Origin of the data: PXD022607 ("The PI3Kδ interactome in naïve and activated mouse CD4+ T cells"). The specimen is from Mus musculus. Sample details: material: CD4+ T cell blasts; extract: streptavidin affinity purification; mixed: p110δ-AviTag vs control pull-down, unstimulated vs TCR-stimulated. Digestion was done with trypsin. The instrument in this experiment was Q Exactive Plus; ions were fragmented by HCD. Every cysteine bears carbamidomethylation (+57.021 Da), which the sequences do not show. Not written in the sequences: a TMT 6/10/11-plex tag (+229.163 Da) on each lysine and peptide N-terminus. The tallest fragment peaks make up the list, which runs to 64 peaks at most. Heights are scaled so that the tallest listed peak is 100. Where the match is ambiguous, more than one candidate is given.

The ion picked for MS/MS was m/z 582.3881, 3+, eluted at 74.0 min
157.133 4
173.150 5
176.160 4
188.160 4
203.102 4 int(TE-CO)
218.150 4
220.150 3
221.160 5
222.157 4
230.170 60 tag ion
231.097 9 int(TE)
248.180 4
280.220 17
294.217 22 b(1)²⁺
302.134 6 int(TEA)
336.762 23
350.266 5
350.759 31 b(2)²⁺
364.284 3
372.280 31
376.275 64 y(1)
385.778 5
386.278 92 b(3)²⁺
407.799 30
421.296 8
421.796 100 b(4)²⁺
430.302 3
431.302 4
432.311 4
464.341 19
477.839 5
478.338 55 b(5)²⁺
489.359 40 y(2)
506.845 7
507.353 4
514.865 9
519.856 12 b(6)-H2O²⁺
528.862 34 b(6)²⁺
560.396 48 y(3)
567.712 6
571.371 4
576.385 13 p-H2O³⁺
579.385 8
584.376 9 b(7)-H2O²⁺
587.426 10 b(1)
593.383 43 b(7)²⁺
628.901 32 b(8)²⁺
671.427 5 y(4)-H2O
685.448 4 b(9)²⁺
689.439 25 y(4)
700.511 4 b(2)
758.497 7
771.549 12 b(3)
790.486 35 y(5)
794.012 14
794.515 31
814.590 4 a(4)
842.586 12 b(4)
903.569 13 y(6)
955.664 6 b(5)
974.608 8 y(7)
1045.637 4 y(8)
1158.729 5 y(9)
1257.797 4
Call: KLAALTEALK, 99%
Molecular formula: C72[13C]12H148N15[15N]3O20
Mass error: -0.4 ppm
Backbone bonds with an ion: 9 of 9
Organism: Mus musculus
Order not shown by the fragments: none